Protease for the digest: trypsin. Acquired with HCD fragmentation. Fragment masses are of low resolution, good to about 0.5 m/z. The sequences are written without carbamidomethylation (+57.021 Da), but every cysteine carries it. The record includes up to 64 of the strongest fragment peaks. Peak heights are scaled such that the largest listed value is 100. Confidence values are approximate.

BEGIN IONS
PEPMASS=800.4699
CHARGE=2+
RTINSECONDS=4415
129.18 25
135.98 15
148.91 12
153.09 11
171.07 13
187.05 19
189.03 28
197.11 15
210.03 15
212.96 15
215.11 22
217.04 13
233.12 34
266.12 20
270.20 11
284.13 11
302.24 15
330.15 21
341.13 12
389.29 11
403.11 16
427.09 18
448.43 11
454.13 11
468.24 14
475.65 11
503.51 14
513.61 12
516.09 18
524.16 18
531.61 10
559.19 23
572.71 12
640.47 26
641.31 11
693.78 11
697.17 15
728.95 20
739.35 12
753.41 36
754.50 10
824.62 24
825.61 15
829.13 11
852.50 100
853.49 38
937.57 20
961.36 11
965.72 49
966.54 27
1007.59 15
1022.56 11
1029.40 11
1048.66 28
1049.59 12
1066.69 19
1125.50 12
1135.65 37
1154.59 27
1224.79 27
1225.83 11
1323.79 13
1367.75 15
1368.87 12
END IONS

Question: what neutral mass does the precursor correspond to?
Taking the proton mass 1.00728 off the m/z and then multiplying by 2 gives 1598.925 Da.

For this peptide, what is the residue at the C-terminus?
Leucine or isoleucine (L/I).

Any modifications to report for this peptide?
Negative.

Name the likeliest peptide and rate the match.
LVVRGDIVLTSVDTL (prob. 99%)

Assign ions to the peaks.
215.11 -> y2-18, 233.12 -> y2, 330.15 -> y3-18, 468.24 -> b4, 640.47 -> b6, 641.31 -> b6+i, 753.41 -> b7, 754.50 -> b7+i, 852.50 -> b8, 853.49 -> b8+i, 965.72 -> b9, 966.54 -> b9+i, 1048.66 -> b10-18, 1066.69 -> b10, 1135.65 -> b11-18, 1224.79 -> a12, 1367.75 -> b13, 1368.87 -> b13+i